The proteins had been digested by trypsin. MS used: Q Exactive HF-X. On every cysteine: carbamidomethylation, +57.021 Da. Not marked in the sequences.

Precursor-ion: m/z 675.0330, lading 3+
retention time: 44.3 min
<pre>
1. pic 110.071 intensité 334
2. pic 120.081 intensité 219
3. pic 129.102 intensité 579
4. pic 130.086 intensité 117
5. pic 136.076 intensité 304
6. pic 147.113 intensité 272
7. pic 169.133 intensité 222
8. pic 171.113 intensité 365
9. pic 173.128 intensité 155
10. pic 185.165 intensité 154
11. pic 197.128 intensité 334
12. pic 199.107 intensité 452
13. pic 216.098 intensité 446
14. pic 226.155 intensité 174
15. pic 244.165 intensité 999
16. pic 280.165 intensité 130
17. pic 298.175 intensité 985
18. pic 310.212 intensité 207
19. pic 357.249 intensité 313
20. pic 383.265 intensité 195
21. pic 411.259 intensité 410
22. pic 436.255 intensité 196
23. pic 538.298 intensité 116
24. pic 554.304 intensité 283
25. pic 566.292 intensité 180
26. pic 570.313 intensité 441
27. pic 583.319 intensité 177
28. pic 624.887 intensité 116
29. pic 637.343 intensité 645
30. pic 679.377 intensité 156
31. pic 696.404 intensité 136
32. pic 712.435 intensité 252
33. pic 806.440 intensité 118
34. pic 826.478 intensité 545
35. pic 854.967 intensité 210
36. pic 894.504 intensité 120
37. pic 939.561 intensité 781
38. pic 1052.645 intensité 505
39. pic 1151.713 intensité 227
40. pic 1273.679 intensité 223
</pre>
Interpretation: SQVPPGLAPPLQFHPQGPR
Match confidence: 0.90
Precursor error: -1.4 ppm; Matched intensity: 29%; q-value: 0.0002; Precursor neutral mass: 2022.077 Da; Residues whose order the peaks leave open: S1-Q2, P5-G6, P9-H14, P15-R19
Annotated peaks: y5 at 554.304; y11 at 1273.679; y11²⁺ at 637.343; y15²⁺ at 806.440; y16²⁺ +P at 854.967; y16³⁺ at 570.313; b2 +SQ at 216.098; b6 at 566.292; b7 +L at 679.377; a6 at 538.298; int(PPLQ) at 436.255; int(PPLQF) at 583.319; imm H at 110.071; imm F at 120.081
Further peaks fit a co-eluting peptide: TPVILNGQAVLPK (2+), giving y1 at 147.113; b2 at 199.107; y2 at 244.165; b3 at 298.175; y3 at 357.249; b4 at 411.259; y7 at 712.435; y8 at 826.478; b9 at 894.504; y9 at 939.561; y10 at 1052.645; y11 at 1151.713